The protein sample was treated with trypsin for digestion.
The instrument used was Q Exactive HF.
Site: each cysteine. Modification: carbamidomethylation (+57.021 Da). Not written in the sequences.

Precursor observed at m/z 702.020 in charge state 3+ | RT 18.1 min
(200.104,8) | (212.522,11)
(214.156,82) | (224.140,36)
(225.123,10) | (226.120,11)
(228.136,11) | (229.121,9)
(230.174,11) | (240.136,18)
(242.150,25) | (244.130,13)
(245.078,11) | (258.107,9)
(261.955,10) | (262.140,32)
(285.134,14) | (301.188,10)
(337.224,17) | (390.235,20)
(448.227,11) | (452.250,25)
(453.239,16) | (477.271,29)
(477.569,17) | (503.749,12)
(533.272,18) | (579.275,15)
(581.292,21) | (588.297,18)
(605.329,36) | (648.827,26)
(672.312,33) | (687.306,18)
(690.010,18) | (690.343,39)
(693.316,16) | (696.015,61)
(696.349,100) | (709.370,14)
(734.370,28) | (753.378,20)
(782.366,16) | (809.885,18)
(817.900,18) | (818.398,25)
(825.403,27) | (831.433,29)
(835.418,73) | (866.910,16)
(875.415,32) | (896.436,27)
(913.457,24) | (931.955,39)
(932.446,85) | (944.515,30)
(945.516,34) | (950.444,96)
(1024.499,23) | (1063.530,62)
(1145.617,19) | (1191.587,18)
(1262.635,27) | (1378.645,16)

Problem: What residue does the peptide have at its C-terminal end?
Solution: K, lysine.

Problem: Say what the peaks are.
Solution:
ion	m/z
y2 +DK	262.140
y3 +K	390.235
y4 +S	477.271
y5 +Q	605.329
y6 +E	734.370
y7 +T	835.418
y8 +D	950.444
y9 +L	1063.530
y10 +Q	1191.587
y11 +A	1262.635
y13++ +KD	753.378
y14++ +E	817.900
y15++ +D	875.415
y16++ +L	931.955
b2 +QL	242.150
b8	913.457
y2-H2O	244.130
y5-NH3	588.297
y7-NH3	818.398
b2-H2O	224.140
b2-NH3	225.123
b3-H2O	337.224
b4-H2O	452.250
b4-NH3	453.239
b5-H2O	581.292
b7-NH3	825.403
b8-NH3	896.436
b8-H2O++	448.227
b9-NH3	1024.499
a2	214.156
precursor-H2O+++	696.015
precursor-NH3+++	696.349
int. AQ	200.104
int. LD	229.121
int. DE	245.078
int. EQ	258.107

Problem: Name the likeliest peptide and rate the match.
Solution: QLLDEKDAQLDTEQSKDK
Match confidence: 0.99
Could also be: none in contention